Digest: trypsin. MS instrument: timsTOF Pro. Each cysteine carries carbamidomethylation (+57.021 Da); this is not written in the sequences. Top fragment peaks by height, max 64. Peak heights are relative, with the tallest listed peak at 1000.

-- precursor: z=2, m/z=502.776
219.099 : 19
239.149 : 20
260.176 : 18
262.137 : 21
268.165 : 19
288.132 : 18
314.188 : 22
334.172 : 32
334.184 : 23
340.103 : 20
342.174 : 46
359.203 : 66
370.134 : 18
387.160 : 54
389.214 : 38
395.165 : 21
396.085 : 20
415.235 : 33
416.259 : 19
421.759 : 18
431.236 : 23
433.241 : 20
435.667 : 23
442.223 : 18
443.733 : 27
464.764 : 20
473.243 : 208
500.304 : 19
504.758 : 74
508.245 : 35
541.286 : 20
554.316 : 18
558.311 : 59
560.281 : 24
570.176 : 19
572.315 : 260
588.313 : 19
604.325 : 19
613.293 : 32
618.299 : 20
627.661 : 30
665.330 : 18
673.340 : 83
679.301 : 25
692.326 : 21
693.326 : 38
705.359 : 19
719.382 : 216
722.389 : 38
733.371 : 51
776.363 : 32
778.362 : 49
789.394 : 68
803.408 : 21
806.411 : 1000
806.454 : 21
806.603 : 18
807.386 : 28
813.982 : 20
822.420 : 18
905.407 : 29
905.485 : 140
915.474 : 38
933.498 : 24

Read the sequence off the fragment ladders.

Precursor m/z 502.776 at 2+ works out to 1003.537 Da neutral mass.

y ions read from the C-terminal end; the starting point is water plus a proton (19.018):
y? 359.203: +340.185 = an unresolved gap
y? 473.243: +114.040 = N
y? 572.315: +99.072 = V
y? 719.382: +147.067 = F
y? 806.411: +87.029 = S
y? 905.485: +99.074 = V
Delta (MH+ - last y): 99.06 = V

Reading, N- to C-terminus: VVSFVN[gap 340.185] (unresolved stretches are given as masses).

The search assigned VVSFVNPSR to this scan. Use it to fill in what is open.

PSR weighs 340.186, for the gap of 340.185.
Its calculated mass is 1003.545 Da, and the precursor gives 1003.537.

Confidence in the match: 0.99
Labelled peaks:
268.17,b3-H2O
342.17,y3-NH3
359.20,y3
415.24,b4-H2O
433.24,b4
473.24,y4
572.32,y5
719.38,y6
789.39,y7-NH3
806.41,y7
905.49,y8